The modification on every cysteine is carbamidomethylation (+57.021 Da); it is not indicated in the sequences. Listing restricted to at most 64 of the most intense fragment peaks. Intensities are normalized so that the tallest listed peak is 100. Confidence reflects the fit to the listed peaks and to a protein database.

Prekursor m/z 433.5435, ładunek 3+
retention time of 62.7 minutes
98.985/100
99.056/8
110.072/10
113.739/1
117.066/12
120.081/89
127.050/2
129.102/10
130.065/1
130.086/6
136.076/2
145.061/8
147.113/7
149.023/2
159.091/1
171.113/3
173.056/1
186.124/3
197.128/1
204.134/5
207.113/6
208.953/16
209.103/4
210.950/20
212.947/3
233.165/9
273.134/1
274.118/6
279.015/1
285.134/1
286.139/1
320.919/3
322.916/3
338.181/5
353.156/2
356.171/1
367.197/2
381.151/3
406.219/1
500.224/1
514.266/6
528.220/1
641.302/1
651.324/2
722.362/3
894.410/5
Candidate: GSFLGDAHFYGK [99%]
Molecular formula: C61H83N15O17 | Mass error: -0.4 ppm | Bond coverage: 8 of 11 | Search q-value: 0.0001 | Precursor neutral mass: 1297.609 Da | Stretches of unproven order: G1-S2, F3-L4, G5-D6
Peak annotations: 110.072 imm. H, 117.066 a2, 120.081 imm. F, 127.050 b2-H2O, 129.102 y1-H2O, 130.086 y1-NH3, 136.076 imm. Y, 145.061 b2, 147.113 y1, 171.113 int LG, 173.056 int GD, 186.124 y2-H2O, 204.134 y2, 209.103 int AH, 274.118 b3-H2O, 285.134 int HF, 286.139 int LGD, 356.171 int AHF, 367.197 y3, 381.151 int GDAH, 514.266 y4, 651.324 y5, 722.362 y6, 894.410 y8

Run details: The peptides result from digestion with trypsin. Which instrument? Q Exactive.